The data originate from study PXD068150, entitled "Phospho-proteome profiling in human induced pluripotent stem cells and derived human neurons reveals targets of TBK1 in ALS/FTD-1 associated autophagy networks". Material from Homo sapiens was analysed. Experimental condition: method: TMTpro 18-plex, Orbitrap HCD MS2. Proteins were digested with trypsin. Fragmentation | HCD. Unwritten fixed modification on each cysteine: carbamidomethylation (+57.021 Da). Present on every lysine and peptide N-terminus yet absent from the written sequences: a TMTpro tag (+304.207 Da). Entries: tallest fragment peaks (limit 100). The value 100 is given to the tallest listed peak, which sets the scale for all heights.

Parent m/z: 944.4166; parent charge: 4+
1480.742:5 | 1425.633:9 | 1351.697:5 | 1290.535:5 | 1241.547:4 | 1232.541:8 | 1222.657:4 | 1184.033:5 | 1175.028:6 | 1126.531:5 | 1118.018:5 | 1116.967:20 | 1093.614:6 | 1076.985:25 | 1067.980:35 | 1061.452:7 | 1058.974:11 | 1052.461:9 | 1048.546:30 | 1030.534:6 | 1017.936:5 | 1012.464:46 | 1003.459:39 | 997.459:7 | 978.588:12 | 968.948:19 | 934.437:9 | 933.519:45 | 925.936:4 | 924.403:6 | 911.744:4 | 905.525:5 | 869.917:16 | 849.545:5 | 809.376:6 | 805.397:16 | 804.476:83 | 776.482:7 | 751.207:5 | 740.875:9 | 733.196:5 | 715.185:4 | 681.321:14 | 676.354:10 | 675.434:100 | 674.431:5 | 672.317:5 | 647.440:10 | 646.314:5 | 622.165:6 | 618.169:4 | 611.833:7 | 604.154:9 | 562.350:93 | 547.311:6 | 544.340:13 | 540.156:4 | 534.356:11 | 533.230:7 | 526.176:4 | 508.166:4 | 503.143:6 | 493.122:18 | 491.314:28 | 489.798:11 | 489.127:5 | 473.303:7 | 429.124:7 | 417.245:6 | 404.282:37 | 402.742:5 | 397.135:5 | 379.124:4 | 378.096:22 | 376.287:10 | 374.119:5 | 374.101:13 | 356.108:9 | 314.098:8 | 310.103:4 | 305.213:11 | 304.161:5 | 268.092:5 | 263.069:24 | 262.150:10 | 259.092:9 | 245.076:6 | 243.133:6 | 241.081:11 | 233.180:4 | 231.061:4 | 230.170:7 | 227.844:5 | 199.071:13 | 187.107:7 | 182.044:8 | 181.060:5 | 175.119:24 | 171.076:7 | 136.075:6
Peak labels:
y1: 175.119
y2: 304.161
y3: 417.245
y4: 849.545
y5: 978.588
y5(2+): 489.798
y6: 1093.614
y6(2+): 547.311
y7: 1222.657
y7(2+): 611.833
y8: 1351.697
y8(2+): 676.354
y9: 1480.742
y9(2+): 740.875
y10(2+): 805.397
y11(2+): 869.917
y12(2+): 934.437
y13(2+): 1017.936
y14(2+): 1061.452
y18(2+): 1290.535
b1: 404.282
b2: 491.314
b3: 562.350
b4: 675.434
b5: 804.476
b6: 933.519
b7: 1048.546
b10: 1425.633
y13-98(2+): 968.948
y14-98(2+): 1012.464
y15-98(2+): 1076.985
y15-18(2+): 1116.967
y17-98(2+): 1184.033
y18-98(2+): 1241.547
b2-18: 473.303
b3-18: 544.340
b7-18: 1030.534
a1: 376.287
a3: 534.356
a4: 647.440
a5: 776.482
a6: 905.525
int(DD): 231.061
int(EE-18): 241.081
int(LE): 243.133
int(ED): 245.076
int(EE): 259.092
int(DM(ox)): 263.069
int(EED-18): 356.108
int(EED): 374.119
int(DM(ox)D): 378.096
int(DM(ox)DD): 493.122
whole tag: 305.213
ID: VSALEEDM(ox)DDVESS(ph)EEEEEEDEKLER
Assignment confidence: confident
Other contenders: nothing close
PTMs: oxidation on M8 and phosphorylation on S14; Mass error: +0.0 ppm; Intensity explained: 72%; Backbone bonds with an ion: 23 of 25; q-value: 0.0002; Taxon: Homo sapiens; Observed mass: 3773.637 Da; Stretches of unproven order: V11-E12